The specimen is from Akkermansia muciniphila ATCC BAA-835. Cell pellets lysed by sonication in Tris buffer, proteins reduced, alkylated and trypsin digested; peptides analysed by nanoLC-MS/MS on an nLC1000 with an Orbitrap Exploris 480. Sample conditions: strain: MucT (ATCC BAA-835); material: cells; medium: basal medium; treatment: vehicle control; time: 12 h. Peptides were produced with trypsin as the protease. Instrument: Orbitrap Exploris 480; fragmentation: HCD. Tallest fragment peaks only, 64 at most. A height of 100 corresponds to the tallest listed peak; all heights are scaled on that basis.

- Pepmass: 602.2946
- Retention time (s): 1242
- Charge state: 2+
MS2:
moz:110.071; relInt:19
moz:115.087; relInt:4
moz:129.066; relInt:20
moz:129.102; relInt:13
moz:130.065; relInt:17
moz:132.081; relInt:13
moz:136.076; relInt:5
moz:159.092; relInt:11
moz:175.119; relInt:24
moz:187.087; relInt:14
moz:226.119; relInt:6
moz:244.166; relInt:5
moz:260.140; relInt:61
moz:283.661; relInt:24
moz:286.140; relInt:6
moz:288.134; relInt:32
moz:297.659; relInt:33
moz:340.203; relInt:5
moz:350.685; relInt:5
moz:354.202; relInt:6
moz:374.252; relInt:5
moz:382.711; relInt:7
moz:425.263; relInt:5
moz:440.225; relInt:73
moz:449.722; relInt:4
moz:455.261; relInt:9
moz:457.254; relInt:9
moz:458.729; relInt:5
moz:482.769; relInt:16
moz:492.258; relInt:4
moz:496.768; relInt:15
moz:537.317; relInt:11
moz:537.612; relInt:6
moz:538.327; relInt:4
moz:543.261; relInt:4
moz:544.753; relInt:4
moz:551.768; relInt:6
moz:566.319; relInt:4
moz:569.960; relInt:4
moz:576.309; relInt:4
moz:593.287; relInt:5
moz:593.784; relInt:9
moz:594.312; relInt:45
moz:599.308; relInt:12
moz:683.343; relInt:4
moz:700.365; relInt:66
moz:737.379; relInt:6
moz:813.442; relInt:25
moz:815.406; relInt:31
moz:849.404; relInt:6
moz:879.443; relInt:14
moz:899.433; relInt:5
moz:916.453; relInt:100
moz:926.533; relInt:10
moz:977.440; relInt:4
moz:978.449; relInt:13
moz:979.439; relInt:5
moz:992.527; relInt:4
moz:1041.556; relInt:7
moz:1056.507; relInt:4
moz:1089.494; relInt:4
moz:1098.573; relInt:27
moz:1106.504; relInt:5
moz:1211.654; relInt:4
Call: TWTDYYAKR
Assignment confidence: confident, 99%
Other contenders: none
Calculated mass: 1202.5720 Da
Precursor error: +2.2 ppm
Protein's organism: Akkermansia muciniphila
Neutral mass: 1202.575 Da
Fragment assignments: y1 at 175.119, y3 at 374.252, y4 at 537.317, y6 at 815.406, y7 at 916.453, y7^2+ at 458.729, y8^2+ at 551.768, b2 at 288.134, y5-17 at 683.343, y7-17 at 899.433, y7-18^2+ at 449.722, y8-17^2+ at 543.261, a2 at 260.140, prec-18^2+ at 593.287, prec-17^2+ at 593.784, Y immonium at 136.076, W immonium at 159.092